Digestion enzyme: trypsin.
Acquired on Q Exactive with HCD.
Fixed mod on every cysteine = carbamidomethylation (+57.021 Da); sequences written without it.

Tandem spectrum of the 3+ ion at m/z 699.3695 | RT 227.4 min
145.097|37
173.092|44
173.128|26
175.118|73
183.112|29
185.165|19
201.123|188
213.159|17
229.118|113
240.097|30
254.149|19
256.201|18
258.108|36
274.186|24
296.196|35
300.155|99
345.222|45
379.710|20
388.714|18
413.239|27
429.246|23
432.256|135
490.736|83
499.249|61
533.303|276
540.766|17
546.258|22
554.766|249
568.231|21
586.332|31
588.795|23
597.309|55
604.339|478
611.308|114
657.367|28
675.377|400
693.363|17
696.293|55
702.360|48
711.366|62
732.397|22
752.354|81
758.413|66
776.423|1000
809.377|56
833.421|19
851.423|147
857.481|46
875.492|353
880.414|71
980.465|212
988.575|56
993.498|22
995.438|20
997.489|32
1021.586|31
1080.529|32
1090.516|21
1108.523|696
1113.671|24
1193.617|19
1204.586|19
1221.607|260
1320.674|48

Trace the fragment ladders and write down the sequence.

Converting the precursor at m/z 699.3695 (3+) to neutral mass gives 2095.087 Da.

y ions: C-terminus first, starting mass water plus a proton (19.018):
y1 175.118: +156.100 = R
y2 274.186: +99.068 = V
y3 345.222: +71.036 = A
y4 432.256: +87.034 = S
y5 533.303: +101.047 = T
y6 604.339: +71.036 = A
y7 675.377: +71.038 = A
y8 776.423: +101.046 = T
y9 875.492: +99.069 = V
y10 988.575: +113.083 = L/I
Delta (MH+ - last y): 1107.52 = an open gap

The b-ion series, read from the N-terminus, with a start of 1.007 (one proton):
b2 229.118: +228.111 = possibly D + L/I, or E + V, or M + P
b3 300.155: +71.037 = A
b4 413.239: +113.084 = L/I
b? 752.354: +339.115 = an open gap
b? 851.423: +99.069 = V
b? 980.465: +129.042 = E
b? 1108.523: +128.058 = Q
b? 1221.607: +113.084 = L/I
b? 1320.674: +99.067 = V

So far the sequence reads <228.111>AL<339.115>VEQLVTAATSAVR, with masses in place of the unread parts. L = Leu or Ile.

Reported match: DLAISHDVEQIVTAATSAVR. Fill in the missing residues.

228.111 Da is DL, whose residues add up to 228.111.
339.115 Da is SHD, whose residues add up to 339.118.
The whole peptide comes to 2095.091 Da, against 2095.087 measured.

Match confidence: 0.99
Ion assignments:
145.10  int TA-CO
173.09  int TA
175.12  y1+
185.17  int IV-CO
201.12  a2+
213.16  int IV
229.12  b2+
240.10  int EQ-H2O
258.11  int EQ
274.19  y2+
300.16  b3+
345.22  y3+
379.71  y8-H2O++
388.71  y8++
413.24  b4+
429.25  y9-H2O++
432.26  y4+
490.74  b9++
533.30  y5+
546.26  b10-NH3++
554.77  b10++
586.33  y6-H2O+
604.34  y6+
611.31  b11++
657.37  y7-H2O+
675.38  y7+
693.36  precursor-H2O+++
702.36  b13-H2O++
711.37  b13++
752.35  b7+
758.41  y8-H2O+
776.42  y8+
833.42  b8-H2O+
851.42  b8+
857.48  y9-H2O+
875.49  y9+
980.47  b9+
988.58  y10+
1080.53  a10+
1090.52  b10-H2O+
1108.52  b10+
1193.62  a11+
1204.59  b11-NH3+
1221.61  b11+
1320.67  b12+